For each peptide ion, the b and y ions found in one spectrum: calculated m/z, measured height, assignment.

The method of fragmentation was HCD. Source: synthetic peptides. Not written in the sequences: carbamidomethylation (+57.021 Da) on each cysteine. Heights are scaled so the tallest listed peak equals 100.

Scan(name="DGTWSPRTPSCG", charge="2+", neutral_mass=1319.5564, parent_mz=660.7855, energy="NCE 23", peak_list=[(774.356, 100, "y7+"), (861.388, 78, "y8+"), (1047.468, 23, "y9+"), (274.103, 21, "b3+"), (524.237, 20, "y9++"), (547.215, 15, "b5+"), (420.155, 14, "y4+"), (901.416, 13, "b8+"), (236.070, 13, "y2+"), (460.183, 9, "b4+"), (1085.501, 7, "b10+"), (574.761, 7, "y10++"), (800.369, 5, "b7+"), (677.304, 5, "y6+"), (521.202, 5, "y5+"), (387.682, 3, "y7++"), (173.056, 2, "b2+")])

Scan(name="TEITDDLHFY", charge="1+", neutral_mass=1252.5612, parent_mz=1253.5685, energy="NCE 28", peak_list=[(925.426, 100, "b8+"), (1072.495, 69, "b9+"), (466.208, 68, "y3+"), (675.283, 28, "b6+"), (788.367, 19, "b7+"), (579.293, 16, "y4+"), (910.394, 12, "y7+"), (694.320, 11, "y5+"), (1023.478, 9, "y8+"), (809.346, 6, "y6+"), (329.150, 5, "y2+"), (344.182, 4, "b3+"), (231.098, 4, "b2+"), (560.256, 2, "b5+"), (1152.521, 1, "y9+")])

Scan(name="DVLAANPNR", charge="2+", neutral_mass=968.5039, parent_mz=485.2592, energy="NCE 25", peak_list=[(642.332, 100, "y6+"), (571.295, 82, "y5+"), (215.103, 72, "b2+"), (755.416, 66, "y7+"), (378.212, 51, "y7++"), (328.187, 42, "b3+"), (500.258, 34, "y4+"), (386.215, 31, "y3+"), (399.224, 20, "b4+"), (470.261, 7, "b5+"), (584.304, 2, "b6+"), (286.151, 2, "y5++"), (175.119, 2, "y1+"), (321.670, 2, "y6++"), (289.162, 1, "y2+"), (427.746, 1, "y8++"), (250.632, 1, "y4++")])